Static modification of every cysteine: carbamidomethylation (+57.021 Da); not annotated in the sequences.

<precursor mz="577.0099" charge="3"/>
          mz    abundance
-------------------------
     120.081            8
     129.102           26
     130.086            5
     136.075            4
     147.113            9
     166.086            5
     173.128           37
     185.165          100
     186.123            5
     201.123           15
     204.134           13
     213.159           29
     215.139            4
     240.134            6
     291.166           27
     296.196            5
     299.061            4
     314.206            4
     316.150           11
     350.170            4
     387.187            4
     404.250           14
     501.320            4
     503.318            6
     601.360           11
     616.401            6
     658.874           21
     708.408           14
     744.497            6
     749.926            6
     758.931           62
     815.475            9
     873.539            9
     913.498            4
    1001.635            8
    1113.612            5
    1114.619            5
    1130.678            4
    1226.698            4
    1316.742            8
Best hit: VITVDAEKEKLVLSGK
Match confidence: very strong
PTMs: none | Formula: C77H137N19O25 | Error: +2.6 ppm | Protein: 30S ribosomal protein S1 (rpsA_1, C7G8Z2) | Precursor neutral mass: 1728.008 Da | Order not shown by the fragments: none
Assigned peaks: 129.102 y1-18, 130.086 y1-17, 147.113 y1, 173.128 int TV-28, 185.165 a2, 186.123 y2-18, 201.123 int TV, 204.134 y2, 213.159 b2, 215.139 int IT, 291.166 y3, 296.196 b3-18, 314.206 b3, 316.150 int TVD, 387.187 int EKE, 404.250 y4, 501.320 y9(2+), 503.318 y5, 601.360 y11(2+), 616.401 y6, 658.874 y12(2+), 708.408 y13(2+), 744.497 y7, 749.926 y14-18(2+), 758.931 y14(2+), 815.475 y15(2+), 873.539 y8, 1001.635 y9, 1113.612 b10, 1114.619 b10 isotope, 1130.678 y10, 1226.698 b11, 1316.742 y12

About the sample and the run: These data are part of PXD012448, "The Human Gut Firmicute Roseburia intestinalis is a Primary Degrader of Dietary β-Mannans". Sample: Roseburia intestinalis L1-82. Experimental condition: strain: L1-82; genome: PRJNA30005; medium: YCFA with 0.5% glucose; time: mid-exponential phase. Cleavage enzyme: trypsin. MS2 spectra: HCD, acquired on Q Exactive.